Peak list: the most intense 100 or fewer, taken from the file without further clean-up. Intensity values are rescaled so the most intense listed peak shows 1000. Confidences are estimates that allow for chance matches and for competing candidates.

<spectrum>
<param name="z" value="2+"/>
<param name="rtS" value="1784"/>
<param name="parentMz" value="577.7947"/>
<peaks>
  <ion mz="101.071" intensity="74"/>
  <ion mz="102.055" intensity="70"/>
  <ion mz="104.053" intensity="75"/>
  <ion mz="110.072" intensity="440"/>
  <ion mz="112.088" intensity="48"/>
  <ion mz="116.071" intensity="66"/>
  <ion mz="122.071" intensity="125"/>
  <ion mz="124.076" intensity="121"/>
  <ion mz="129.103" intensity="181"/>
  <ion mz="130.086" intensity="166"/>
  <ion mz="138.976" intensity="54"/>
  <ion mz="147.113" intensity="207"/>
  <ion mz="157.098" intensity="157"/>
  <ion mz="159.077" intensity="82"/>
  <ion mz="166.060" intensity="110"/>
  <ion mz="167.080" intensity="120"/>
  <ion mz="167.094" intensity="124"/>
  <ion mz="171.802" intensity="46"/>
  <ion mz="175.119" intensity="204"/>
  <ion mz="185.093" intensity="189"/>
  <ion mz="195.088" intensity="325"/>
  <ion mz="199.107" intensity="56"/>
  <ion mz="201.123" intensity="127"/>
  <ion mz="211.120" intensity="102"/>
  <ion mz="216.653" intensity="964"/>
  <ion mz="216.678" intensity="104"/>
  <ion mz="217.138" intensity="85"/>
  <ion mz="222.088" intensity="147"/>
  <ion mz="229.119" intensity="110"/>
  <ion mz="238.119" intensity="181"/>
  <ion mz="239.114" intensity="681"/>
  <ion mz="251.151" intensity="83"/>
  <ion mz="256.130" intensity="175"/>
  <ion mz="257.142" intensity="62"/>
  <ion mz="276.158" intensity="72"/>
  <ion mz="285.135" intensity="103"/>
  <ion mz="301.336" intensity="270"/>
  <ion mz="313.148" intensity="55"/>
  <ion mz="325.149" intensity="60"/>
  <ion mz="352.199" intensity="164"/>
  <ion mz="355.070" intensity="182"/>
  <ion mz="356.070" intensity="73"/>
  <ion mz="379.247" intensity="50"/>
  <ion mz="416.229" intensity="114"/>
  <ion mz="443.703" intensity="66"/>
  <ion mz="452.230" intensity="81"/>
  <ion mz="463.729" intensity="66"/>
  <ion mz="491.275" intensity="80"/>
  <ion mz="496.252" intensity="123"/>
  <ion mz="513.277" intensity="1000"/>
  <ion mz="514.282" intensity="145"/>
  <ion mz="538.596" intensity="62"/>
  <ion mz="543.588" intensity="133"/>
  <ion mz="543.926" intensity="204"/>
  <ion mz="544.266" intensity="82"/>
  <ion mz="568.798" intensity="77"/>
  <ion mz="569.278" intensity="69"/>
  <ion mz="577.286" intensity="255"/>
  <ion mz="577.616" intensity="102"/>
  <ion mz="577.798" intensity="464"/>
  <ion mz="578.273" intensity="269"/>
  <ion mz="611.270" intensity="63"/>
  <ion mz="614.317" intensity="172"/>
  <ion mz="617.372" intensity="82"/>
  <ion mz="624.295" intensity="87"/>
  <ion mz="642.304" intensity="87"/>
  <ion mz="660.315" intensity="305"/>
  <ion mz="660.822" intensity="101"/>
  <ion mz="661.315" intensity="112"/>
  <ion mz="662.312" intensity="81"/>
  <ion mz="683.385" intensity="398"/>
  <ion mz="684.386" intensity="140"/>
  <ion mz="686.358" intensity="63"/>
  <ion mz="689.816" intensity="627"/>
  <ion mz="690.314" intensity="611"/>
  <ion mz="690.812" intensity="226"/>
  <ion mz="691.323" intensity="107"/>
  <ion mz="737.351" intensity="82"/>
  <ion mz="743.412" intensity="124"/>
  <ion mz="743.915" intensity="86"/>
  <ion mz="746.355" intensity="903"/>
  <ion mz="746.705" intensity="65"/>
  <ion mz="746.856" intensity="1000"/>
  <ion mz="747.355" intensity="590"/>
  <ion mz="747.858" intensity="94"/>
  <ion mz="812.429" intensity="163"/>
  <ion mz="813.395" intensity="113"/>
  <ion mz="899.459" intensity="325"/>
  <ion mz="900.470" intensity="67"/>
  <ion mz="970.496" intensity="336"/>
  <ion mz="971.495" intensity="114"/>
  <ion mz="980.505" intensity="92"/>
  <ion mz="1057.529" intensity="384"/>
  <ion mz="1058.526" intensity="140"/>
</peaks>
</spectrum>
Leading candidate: PSASEGLPPGSR
Certainty: 0.99
Modified residues: none
Error: +1.8 ppm
Intensity explained: 30%
Backbone bonds with an ion: 8 of 11
Residues whose order the peaks leave open: G6-L7, P9-S11
Explained peaks: {"102.055": "immonium E", "112.088": "immonium R-17", "157.098": "a_2", "167.080": "b_2-18", "175.119": "y_1", "185.093": "b_2", "238.119": "b_3-18", "256.130": "b_3", "325.149": "b_4-18", "416.229": "y_4", "496.252": "y_5-17", "513.277": "y_5", "514.282": "y_5 isotope", "569.278": "prec-17(2+)", "577.798": "prec(2+)", "614.317": "a_7", "624.295": "b_7-18", "642.304": "b_7", "683.385": "y_7", "684.386": "y_7 isotope", "812.429": "y_8", "899.459": "y_9", "900.470": "y_9 isotope", "970.496": "y_10", "971.495": "y_10 isotope", "1057.529": "y_11", "1058.526": "y_11 isotope"}

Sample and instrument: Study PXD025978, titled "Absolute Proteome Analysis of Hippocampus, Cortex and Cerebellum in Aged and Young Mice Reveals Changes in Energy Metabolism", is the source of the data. Taxonomy: Mus musculus. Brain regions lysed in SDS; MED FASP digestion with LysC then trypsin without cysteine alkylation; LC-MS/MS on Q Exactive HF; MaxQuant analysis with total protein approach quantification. Recorded for this sample: strain: C57BL/10J; extract: SDS lysate, MED FASP LysC and trypsin digest. The proteins had been digested by trypsin. Which instrument and fragmentation? Q Exactive HF and HCD.